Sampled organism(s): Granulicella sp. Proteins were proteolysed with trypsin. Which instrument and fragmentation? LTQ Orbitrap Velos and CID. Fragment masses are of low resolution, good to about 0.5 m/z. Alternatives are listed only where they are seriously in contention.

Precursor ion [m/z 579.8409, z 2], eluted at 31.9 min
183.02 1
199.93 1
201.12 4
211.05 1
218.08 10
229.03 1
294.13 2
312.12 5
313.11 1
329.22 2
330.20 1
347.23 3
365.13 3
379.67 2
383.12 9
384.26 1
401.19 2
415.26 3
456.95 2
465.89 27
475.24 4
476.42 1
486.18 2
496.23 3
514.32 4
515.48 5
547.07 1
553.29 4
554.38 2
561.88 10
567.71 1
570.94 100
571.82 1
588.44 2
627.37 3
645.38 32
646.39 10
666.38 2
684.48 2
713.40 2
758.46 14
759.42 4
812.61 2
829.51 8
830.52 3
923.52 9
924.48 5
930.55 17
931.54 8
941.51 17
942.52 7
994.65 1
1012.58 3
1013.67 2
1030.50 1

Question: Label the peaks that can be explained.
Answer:
218.08 → y2 +AK
347.23 → y3 +E
475.24 → y4 +K
588.44 → y5 +L
645.38 → y6 +G
758.46 → y7 +L
829.51 → y8 +A
415.26 → y8(2+)
930.55 → y9 +T
465.89 → y9(2+)
515.48 → y10(2+) +V
514.32 → b5
684.48 → b7 +GL
941.51 → b9 +KE
329.22 → y3-H2O
627.37 → y6-H2O
312.12 → b3-H2O
383.12 → b4-H2O
496.23 → b5-H2O
553.29 → b6-H2O
666.38 → b7-H2O
923.52 → b9-H2O
570.94 → prec-H2O(2+)
384.26 → b4-H2O isotope
476.42 → y4 isotope
554.38 → b6-H2O isotope
646.39 → y6 isotope
759.42 → y7 isotope
830.52 → y8 isotope
931.54 → y9 isotope
942.52 → b9 isotope

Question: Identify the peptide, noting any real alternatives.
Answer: EVTALGLKEAK (99%)

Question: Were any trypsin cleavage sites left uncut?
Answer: The peptide has 1, after K8.